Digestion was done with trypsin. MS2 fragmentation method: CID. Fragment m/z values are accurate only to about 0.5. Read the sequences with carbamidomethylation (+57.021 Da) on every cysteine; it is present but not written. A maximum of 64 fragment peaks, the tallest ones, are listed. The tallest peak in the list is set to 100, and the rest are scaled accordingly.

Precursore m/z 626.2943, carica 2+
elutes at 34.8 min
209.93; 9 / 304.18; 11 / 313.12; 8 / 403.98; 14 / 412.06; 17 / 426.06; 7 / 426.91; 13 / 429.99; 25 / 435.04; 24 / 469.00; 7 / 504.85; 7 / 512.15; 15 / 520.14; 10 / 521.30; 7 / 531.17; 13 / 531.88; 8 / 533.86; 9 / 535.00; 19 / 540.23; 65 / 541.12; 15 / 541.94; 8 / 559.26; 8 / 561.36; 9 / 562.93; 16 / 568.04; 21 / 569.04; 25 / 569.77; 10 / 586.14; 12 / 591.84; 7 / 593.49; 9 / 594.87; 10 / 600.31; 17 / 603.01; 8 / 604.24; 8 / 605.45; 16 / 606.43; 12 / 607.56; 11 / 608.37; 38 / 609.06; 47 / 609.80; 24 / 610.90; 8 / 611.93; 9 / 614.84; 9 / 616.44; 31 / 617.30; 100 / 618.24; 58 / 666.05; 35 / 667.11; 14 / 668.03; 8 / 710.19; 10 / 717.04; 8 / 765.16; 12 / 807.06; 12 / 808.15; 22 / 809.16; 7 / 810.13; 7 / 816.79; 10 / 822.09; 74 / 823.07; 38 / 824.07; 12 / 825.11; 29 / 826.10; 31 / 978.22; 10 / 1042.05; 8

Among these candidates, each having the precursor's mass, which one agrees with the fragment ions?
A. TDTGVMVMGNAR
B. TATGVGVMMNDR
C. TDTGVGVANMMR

The peptide is TATGVGVMMNDR (B). Matched b and y ions stand at 1 for A, 11 for B and 1 for C.

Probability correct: 99%
Assignments: b(4)-H2O (313.12); y(3) (403.98); b(5)-H2O (412.06); b(5) (429.99); b(6)-H2O (469.00); y(4) (535.00); y(10)++ (540.23); b(7)-H2O (568.04); b(7) (586.14); parent-H2O++ (617.30); y(5) (666.05); y(5) iso1 (667.11); b(8) (717.04); y(6) (765.16); y(7) (822.09); y(7) iso1 (823.07); y(9) (978.22)